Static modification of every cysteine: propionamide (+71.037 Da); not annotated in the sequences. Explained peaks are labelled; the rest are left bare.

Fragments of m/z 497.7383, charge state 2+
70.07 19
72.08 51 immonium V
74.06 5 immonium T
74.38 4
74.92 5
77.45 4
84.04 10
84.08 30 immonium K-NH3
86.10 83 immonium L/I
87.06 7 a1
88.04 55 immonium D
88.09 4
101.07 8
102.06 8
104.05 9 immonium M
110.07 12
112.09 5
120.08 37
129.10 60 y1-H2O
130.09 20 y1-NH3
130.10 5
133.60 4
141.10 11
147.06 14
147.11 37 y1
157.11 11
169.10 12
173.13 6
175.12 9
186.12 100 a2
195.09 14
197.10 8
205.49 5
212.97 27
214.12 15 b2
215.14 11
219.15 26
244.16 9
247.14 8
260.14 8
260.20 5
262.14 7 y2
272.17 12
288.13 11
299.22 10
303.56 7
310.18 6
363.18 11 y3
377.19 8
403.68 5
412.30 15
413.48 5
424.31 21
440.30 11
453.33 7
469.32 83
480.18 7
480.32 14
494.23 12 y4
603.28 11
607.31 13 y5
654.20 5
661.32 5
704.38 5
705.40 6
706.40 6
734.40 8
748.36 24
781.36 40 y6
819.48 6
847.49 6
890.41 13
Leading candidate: NVCLMTDK
Match probability: 0.99
Other possibilities: nothing close
PTMs: only the fixed ones
Theoretical neutral mass: 993.4623 Da
Bond coverage: 6 of 7
Taxon: Bos taurus
Observed mass: 993.462 Da
Order taken from the database: N1-V2

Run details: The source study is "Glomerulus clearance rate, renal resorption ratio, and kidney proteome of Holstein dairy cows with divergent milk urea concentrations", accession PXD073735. The material is from Bos taurus. Sample details: strain: German Holstein; material: kidney cortex and medulla; medium: total mixed ration, 15% crude protein. The peptides result from digestion with trypsin. MS used: Q Exactive HF.